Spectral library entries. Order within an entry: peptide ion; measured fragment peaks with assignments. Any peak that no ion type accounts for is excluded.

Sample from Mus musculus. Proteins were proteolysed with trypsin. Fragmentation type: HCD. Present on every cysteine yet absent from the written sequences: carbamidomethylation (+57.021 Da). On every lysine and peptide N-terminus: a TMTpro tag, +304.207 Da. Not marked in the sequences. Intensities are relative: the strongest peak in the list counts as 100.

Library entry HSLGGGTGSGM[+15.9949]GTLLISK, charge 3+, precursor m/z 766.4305
	[1262.617,4] = b11
	[1115.575,8] = b10
	[1058.558,11] = b9
	[1040.547,4] = b9-H2O
	[1035.670,6] = y7
	[978.650,4] = y6
	[971.523,6] = b8
	[914.501,12] = b7
	[896.491,4] = b7-H2O
	[877.603,19] = y5
	[823.929,10] = b15++
	[813.452,7] = b6
	[764.520,50] = y4
	[758.381,23] = b14-H2O++
	[756.431,8] = b5
	[710.844,30] = b13++
	[701.839,62] = b13-H2O++
	[699.409,10] = b4
	[660.320,14] = b12++
	[651.436,75] = y3
	[642.389,9] = b3
	[631.809,19] = b11++
	[622.805,3] = b11-H2O++
	[558.292,19] = b10++
	[549.287,10] = b10-H2O++
	[538.352,100] = y2
	[529.781,7] = b9++
	[529.305,8] = b2
	[520.777,7] = b9-H2O++
	[486.266,4] = b8++
	[457.756,4] = b7++
	[451.320,27] = y1
	[442.273,14] = b1
	[414.278,3] = a1
	[305.214,5] = tag ion
	[205.064,4] = internal GM[+15.9949]
Match confidence: 0.99

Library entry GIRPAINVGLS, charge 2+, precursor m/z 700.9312
	[1182.728,28] = b9
	[1165.701,4] = b9-NH3
	[1154.735,4] = a9
	[1125.706,9] = b8
	[1097.711,10] = a8
	[1039.626,3] = y10
	[1026.639,14] = b7
	[1009.611,8] = b7-NH3
	[912.594,5] = b6
	[895.569,7] = b6-NH3
	[884.601,4] = a6
	[782.484,13] = b5-NH3
	[770.441,4] = y8
	[692.418,18] = precursor-NH3++
	[691.925,33] = precursor-H2O++
	[648.410,98] = b10++
	[631.421,5] = b3
	[614.395,11] = b3-NH3
	[591.867,100] = b9++
	[583.355,6] = b9-NH3++
	[563.357,25] = b8++
	[513.823,29] = b7++
	[505.310,6] = b7-NH3++
	[475.322,4] = b2
	[456.801,3] = b6++
	[448.288,3] = b6-NH3++
	[396.223,3] = internal PAIN
	[391.746,5] = b5-NH3++
	[219.134,7] = y2
	[214.118,5] = internal NV
	[171.113,5] = internal GL
	[143.118,9] = internal GL-CO
Match confidence: 0.99

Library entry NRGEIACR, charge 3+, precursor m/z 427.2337
	[844.407,19] = y7-NH3
	[744.398,28] = b4-NH3
	[705.335,96] = y6
	[687.324,8] = y6-H2O
	[648.314,24] = y5
	[630.304,10] = y5-H2O
	[615.355,20] = b3-NH3
	[558.334,8] = b2-NH3
	[553.297,9] = b7++
	[519.271,75] = y4
	[473.276,45] = b6++
	[437.757,25] = b5++
	[422.709,8] = y7-NH3++
	[419.258,24] = b1
	[406.187,73] = y3
	[389.161,22] = y3-NH3
	[381.216,36] = b4++
	[335.150,23] = y2
	[318.123,41] = y2-NH3
	[308.181,11] = b3-NH3++
	[305.214,11] = tag ion
	[288.183,16] = b2++
	[175.119,100] = y1
	[158.092,34] = y1-NH3
	[112.087,43] = imm(R-NH3)
Match confidence: 0.99

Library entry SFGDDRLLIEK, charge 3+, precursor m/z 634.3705
	[1450.782,4] = b10
	[1191.636,6] = b8-NH3
	[1078.551,11] = b7-NH3
	[965.467,12] = b6-NH3
	[919.616,10] = y5
	[826.390,15] = b5
	[806.531,8] = y4
	[755.434,5] = y10++
	[725.898,14] = b10++
	[711.364,56] = b4
	[693.448,18] = y3
	[628.368,5] = precursor-H2O+++
	[604.834,6] = b8++
	[596.337,4] = b3
	[595.876,100] = y7++
	[580.364,25] = y2
	[539.779,4] = b7-NH3++
	[539.315,6] = b2
	[538.362,34] = y6++
	[491.750,13] = b6++
	[451.320,23] = y1
	[392.246,10] = b1
	[305.213,11] = tag ion
Match confidence: 0.99